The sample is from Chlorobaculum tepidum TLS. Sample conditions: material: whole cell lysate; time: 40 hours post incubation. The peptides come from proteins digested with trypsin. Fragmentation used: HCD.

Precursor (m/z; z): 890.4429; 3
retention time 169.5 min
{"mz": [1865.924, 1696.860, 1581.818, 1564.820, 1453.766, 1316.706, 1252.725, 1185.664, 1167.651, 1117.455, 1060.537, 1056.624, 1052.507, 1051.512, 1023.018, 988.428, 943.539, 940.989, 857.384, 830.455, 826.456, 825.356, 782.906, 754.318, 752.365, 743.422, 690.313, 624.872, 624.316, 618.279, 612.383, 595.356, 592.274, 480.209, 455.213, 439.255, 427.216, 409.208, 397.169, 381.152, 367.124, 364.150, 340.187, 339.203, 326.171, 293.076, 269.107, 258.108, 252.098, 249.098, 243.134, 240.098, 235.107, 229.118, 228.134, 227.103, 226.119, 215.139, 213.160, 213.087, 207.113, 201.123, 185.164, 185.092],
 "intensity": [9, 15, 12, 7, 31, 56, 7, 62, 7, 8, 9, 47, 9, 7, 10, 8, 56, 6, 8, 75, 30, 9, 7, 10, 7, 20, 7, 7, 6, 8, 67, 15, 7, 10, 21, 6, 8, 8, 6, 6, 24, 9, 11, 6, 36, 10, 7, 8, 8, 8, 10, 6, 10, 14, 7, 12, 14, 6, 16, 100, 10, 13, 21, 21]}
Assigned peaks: 213.087 int PD; 830.455 y7; 612.383 y5; 1185.664 y10; 1316.706 y11; 943.539 y8; 1056.624 y9; 326.171 int PDL; 1453.766 y12; 367.124 b4-NH3; 185.164 int LV-CO; 185.092 int PD-CO; 455.213 int PDLE; 743.422 y6; 213.160 int LV; 595.356 y5-NH3; 1696.860 y14; 226.119 int PQ; 229.118 int DL; 201.123 int IS; 1581.818 y13; 480.209 b5-NH3; 235.107 int YA; 207.113 int YA-CO; 243.134 int LE; 364.150 int EYA; 618.279 int PDLEY; 252.098 b3-NH3; 1167.651 y10-H2O; 269.107 int HM; 782.906 y13-NH3^2; 940.989 y16^2; 339.203 int PQL; 215.139 int LE-CO; 381.152 int DQH
Peptide call: GNPDLEYALDQHMELISMPQLVR
Conf.: 0.99
Alternatives: none in contention
Modified residues: none
Elemental formula: C116H185N31O37S2
Calculated monoisotopic mass: 2668.2989 Da
Share of listed intensity explained: 77%
Protein match: UDP-N-acetylmuramate:L-alanyl-gamma-D-glutamyl-meso-diaminopimelate ligase (mpl, Q8KCE3)
Protein positions: 76-98
Organism: Chlorobaculum tepidum
Residues the ladder does not order: G1-Y7, A8-L9, P19-R23